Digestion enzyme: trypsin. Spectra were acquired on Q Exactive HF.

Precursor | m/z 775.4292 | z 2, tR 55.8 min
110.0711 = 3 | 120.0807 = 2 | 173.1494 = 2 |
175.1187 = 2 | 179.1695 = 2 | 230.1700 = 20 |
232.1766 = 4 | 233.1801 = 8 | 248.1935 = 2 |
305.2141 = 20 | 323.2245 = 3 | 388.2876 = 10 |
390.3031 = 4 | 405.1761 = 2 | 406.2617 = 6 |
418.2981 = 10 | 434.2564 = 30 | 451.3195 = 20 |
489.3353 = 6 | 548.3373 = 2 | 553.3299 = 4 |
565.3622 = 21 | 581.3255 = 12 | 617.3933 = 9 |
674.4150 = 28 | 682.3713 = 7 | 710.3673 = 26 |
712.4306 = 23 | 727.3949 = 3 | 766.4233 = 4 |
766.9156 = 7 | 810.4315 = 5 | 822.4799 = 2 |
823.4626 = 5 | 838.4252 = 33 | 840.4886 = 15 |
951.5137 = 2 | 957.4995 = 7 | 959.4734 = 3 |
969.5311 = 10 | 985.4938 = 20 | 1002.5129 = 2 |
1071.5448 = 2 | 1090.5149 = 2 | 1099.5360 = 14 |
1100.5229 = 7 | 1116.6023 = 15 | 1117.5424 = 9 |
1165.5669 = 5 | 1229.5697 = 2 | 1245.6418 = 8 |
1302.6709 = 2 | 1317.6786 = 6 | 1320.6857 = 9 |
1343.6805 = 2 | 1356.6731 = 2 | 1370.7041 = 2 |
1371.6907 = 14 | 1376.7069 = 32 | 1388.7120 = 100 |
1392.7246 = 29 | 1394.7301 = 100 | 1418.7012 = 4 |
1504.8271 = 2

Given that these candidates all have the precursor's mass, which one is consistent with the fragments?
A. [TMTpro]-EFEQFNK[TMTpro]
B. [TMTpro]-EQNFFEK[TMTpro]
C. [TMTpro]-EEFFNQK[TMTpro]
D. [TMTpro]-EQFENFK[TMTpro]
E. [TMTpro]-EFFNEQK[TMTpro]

Best fit: A
Number of matched b and y ions: 12 for A, 4 for B, 6 for C, 6 for D and 7 for E.

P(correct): 99%
Interpreted peaks: b4 = 838.4252 | b1 = 434.2564 | b3 = 710.3673 | y3 = 712.4306 | y2 = 565.3622 | b5 = 985.4938 | y1 = 451.3195 | tag ion = 305.2141 | y4 = 840.4886 | y6 = 1116.6023 | b6 = 1099.5360 | b2 = 581.3255 | y5 = 969.5311 | a5 = 957.4995 | a3 = 682.3713 | precursor-NH3++ = 766.9156 | a1 = 406.2617 | a4 = 810.4315 | y4-NH3 = 823.4626 | a2 = 553.3299 | precursor-H2O++ = 766.4233 | a6 = 1071.5448 | y2-NH3 = 548.3373 | y5-H2O = 951.5137 | y4-H2O = 822.4799 | int. FEQ = 405.1761 | Imm-F = 120.0807